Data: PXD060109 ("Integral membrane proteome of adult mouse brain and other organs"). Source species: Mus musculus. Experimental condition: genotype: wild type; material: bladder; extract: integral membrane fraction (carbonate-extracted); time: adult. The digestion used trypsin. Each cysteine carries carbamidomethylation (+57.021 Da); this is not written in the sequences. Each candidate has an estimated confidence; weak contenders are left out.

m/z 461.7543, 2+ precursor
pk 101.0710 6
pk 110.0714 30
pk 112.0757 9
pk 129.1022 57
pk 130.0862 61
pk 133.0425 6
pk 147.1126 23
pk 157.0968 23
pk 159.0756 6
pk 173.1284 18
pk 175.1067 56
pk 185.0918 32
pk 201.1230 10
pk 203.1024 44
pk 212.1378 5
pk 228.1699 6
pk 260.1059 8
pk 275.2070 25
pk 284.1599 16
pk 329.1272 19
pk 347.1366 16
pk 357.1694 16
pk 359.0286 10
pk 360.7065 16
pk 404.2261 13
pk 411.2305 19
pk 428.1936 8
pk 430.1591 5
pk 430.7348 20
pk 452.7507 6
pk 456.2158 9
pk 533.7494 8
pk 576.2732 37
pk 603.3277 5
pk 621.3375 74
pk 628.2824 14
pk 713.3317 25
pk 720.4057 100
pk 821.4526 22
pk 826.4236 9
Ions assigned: 147.1126 -> y1 +K | 275.2070 -> y2 +K | 621.3375 -> y5 +CSV | 720.4057 -> y6 +V | 360.7065 -> y6²⁺ | 821.4526 -> y7 +T | 411.2305 -> y7²⁺ | 203.1024 -> b2 +TT | 129.1022 -> y1-H2O | 130.0862 -> y1-NH3 | 603.3277 -> y5-H2O | 185.0918 -> b2-H2O | 284.1599 -> b3-H2O | 175.1067 -> a2 | 452.7507 -> prec-H2O²⁺ | 173.1284 -> TV-CO internal | 201.1230 -> TV internal | 228.1699 -> VK internal | 260.1059 -> VC internal | 329.1272 -> VCS-H2O internal | 347.1366 -> VCS internal | 133.0425 -> immonium C(cam)
ID: TTVCSVKK 99%
Mods: only the fixed ones; Formula: C38H71N11O13S; Monoisotopic mass: 921.4954 Da; Precursor error: -1.4 ppm; Share of listed intensity explained: 72%; Bonds covered: 5 of 7; Protein: Flavin-containing monooxygenase 5 (Fmo5, P97872); Species: Mus musculus; Precursor neutral mass: 921.494 Da; Order not shown by the fragments: C4-V6